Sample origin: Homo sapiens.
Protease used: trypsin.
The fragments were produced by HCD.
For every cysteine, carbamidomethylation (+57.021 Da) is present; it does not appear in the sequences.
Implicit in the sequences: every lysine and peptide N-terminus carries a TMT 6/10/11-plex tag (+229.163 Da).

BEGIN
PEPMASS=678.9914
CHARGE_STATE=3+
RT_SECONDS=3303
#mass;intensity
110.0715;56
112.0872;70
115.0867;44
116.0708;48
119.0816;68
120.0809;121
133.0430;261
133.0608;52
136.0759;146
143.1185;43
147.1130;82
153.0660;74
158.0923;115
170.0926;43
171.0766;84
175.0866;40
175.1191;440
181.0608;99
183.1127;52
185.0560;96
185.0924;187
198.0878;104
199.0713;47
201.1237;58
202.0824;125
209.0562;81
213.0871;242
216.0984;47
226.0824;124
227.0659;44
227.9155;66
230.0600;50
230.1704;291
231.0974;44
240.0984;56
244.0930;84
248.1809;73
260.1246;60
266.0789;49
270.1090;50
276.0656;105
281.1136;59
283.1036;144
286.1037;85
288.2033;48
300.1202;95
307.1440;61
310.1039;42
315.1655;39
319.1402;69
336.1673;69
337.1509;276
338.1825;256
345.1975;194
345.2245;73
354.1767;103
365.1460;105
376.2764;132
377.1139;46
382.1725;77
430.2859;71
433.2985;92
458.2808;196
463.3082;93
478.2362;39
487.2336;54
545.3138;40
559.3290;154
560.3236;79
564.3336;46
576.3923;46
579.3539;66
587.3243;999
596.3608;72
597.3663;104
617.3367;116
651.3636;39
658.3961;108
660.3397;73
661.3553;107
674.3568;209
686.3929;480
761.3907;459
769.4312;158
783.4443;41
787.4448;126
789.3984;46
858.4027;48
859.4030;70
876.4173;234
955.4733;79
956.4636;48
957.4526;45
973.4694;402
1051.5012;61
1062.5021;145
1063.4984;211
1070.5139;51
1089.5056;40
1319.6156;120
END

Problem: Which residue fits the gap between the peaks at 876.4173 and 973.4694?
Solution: The distance between the peaks is 97.0521, which fits the residue mass of proline (P), 97.0528.

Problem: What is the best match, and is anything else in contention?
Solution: DLEVTCDPDSGGSQGLR (prob. 99%)

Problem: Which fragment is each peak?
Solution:
imm R-17: 112.0872
imm C(cam): 133.0430
y1-17: 158.0923
y1: 175.1191
VT-18 internal: 183.1127
DP-28 internal: 185.0924
SQ-18 internal: 198.0878
VT internal: 201.1237
SGG internal: 202.0824
DP internal: 213.0871
SQ internal: 216.0984
whole tag: 230.1704
CD internal: 276.0656
y2: 288.2033
PDS internal: 300.1202
b1: 345.1975
y3: 345.2245
TCD internal: 377.1139
a2: 430.2859
b2: 458.2808
y10-18(2+): 478.2362
a3: 559.3290
b3: 587.3243
y6: 617.3367
a4: 658.3961
y7: 674.3568
b4: 686.3929
y8: 761.3907
b5-18: 769.4312
b5: 787.4448
y9-18: 858.4027
y9: 876.4173
y10: 973.4694
b7: 1062.5021

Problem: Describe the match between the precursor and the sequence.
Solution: The calculated m/z is 678.9915, so the error is -0.2 ppm.